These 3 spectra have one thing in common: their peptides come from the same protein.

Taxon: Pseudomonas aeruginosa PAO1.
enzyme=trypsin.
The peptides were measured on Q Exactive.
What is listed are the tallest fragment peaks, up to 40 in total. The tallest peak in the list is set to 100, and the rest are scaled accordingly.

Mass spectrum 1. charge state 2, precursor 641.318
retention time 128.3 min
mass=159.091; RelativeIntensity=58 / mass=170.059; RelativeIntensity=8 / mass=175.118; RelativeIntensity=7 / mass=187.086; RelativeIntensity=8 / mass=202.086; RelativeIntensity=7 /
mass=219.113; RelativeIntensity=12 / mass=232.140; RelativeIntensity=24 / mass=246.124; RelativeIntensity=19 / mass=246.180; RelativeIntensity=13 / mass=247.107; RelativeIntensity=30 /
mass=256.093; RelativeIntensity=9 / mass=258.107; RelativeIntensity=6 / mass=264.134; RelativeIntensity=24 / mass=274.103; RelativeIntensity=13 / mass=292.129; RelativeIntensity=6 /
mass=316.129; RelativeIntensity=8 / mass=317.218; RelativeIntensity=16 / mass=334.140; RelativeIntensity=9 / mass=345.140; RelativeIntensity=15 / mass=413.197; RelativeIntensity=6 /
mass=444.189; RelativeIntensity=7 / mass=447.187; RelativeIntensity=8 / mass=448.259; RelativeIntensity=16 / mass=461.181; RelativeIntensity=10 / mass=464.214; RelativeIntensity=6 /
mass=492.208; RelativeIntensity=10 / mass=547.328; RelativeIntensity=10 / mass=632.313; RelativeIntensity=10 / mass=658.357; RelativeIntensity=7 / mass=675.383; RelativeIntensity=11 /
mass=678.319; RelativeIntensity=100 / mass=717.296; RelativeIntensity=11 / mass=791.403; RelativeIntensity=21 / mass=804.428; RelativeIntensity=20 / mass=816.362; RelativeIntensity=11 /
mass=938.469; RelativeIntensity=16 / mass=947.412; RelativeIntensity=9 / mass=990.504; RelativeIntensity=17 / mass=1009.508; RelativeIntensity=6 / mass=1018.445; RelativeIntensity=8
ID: QYWEQVMAVK
Match confidence: secure
Other contenders: none
Matched peaks: imm. W (159.091), y2 (246.180), EQ internal (258.107), a2 (264.134), b2 (292.129), WE internal (316.129), y3 (317.218), WEQ internal (444.189), y4 (448.259), b3-NH3 (461.181), y5 (547.328), parent-H2O++ (632.313), y6-NH3 (658.357), y6 (675.383), b5-H2O (717.296), y7 (804.428), b6-H2O (816.362), b7-H2O (947.412), y8 (990.504), b8-H2O (1018.445)

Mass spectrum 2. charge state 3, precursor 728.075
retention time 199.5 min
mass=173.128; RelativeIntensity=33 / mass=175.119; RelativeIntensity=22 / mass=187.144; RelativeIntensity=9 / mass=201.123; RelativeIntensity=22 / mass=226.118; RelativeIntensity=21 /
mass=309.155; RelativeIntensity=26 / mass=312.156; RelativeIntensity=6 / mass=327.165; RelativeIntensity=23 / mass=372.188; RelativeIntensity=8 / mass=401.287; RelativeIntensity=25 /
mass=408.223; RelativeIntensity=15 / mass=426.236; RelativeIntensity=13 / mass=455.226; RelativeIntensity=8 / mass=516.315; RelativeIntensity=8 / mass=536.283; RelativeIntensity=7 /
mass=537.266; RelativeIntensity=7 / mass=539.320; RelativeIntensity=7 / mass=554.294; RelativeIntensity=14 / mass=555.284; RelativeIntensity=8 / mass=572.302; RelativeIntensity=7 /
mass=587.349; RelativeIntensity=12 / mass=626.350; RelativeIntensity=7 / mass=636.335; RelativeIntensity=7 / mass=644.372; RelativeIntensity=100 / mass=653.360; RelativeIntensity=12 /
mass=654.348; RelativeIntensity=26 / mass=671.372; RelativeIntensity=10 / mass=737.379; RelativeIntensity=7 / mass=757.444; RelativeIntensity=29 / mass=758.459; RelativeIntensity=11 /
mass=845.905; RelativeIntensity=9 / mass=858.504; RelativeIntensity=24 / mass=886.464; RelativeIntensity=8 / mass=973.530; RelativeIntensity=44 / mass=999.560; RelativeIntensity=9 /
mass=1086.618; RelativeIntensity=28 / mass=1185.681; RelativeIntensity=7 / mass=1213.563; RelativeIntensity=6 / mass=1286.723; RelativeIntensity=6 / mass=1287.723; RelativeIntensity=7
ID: SLGNTVVPQTVIDTLGADILR
Match confidence: secure
Other contenders: none
Matched peaks: a2 (173.128), y1 (175.119), b2 (201.123), PQ internal (226.118), PQT-H2O internal (309.155), PQT internal (327.165), b4 (372.188), y3 (401.287), VPQT internal (426.236), b5-H2O (455.226), y4 (516.315), PQTVI internal (539.320), b6-H2O (554.294), b6 (572.302), y5 (587.349), y6 (644.372), b7-H2O (653.360), b7-NH3 (654.348), b7 (671.372), y8 (858.504), y9 (973.530), y10 (1086.618), y11 (1185.681), y12 (1286.723), y12 isotope (1287.723)

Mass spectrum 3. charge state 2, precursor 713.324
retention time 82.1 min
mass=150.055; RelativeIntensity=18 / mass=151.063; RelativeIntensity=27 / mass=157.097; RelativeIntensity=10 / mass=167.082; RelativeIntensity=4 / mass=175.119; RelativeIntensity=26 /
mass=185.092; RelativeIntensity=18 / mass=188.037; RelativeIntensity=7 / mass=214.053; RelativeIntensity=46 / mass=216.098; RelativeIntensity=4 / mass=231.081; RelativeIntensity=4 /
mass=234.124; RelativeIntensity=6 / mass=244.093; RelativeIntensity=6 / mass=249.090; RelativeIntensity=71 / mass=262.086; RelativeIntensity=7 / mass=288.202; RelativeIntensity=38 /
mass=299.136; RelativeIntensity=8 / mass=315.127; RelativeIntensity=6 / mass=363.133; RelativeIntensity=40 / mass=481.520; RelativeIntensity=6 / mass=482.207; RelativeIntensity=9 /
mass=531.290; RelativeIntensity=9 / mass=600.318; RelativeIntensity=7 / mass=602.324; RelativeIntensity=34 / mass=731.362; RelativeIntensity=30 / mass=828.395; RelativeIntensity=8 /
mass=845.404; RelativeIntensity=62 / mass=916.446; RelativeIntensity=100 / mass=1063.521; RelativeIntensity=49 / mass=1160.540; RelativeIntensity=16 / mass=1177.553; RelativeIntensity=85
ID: TM[+15.9949]NFANEANEIR
Match confidence: secure
Other contenders: none
Matched peaks: y1 (175.119), b2-CH4SO (185.092), NE-CO internal (216.098), b2-H2O (231.081), NE internal (244.093), b2 (249.090), M[+15.9949]N internal (262.086), y2 (288.202), b3-CH4SO (299.136), ANE internal (315.127), b3 (363.133), y4 (531.290), y5 (602.324), y6 (731.362), y7-NH3 (828.395), y7 (845.404), y8 (916.446), y9 (1063.521), y10-NH3 (1160.540), y10 (1177.553)

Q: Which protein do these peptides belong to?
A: Isoleucine--tRNA ligase (ileS, Q9HVM4).

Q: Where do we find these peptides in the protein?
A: TMNFANEANEIR (153-164), SLGNTVVPQTVIDTLGADILR (612-632), QYWEQVMAVK (813-822).

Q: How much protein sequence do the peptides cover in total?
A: Covered residues: 43/943 (5%).